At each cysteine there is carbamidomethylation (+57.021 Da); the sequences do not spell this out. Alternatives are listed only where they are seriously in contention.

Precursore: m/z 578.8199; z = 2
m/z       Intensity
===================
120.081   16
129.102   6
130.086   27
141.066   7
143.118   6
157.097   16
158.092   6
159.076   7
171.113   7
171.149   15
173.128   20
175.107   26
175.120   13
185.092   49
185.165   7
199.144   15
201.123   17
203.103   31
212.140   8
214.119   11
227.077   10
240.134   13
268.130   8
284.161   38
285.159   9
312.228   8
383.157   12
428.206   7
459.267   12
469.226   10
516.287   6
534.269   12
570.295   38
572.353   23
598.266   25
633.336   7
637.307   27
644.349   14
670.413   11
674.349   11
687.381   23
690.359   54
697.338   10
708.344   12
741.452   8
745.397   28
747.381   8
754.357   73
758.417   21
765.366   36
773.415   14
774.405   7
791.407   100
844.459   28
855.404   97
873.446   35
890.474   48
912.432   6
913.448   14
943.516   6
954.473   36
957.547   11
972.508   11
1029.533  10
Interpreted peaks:
175.120,y1
674.349,y6
773.415,y7
844.459,y8
943.516,y9
214.119,b2
158.092,y1-NH3
Peptide: VNVAVVAEAER (fairly confident, 90%)
PTMs: none | Molecular formula: C49H85N15O17 | Calculated mass: 1155.6248 Da | Precursor mass error: +0.4 ppm | Backbone bonds with an ion: 5 of 10 | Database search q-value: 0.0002 | Stretches of unproven order: V1-N2, V6-E10
Likely interfering peptide: VVIVTGAGGGIGR, 2+, precursor 578.35. Ions: b2 199.144, b3 312.228, y5 459.267, y6 516.287, y8 644.349, y9 745.397, y11 957.547

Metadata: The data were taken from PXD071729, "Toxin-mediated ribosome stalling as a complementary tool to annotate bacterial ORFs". Sample origin: Mycobacterium tuberculosis H37Rv. Digestion protease: trypsin. Data acquired on Orbitrap Eclipse.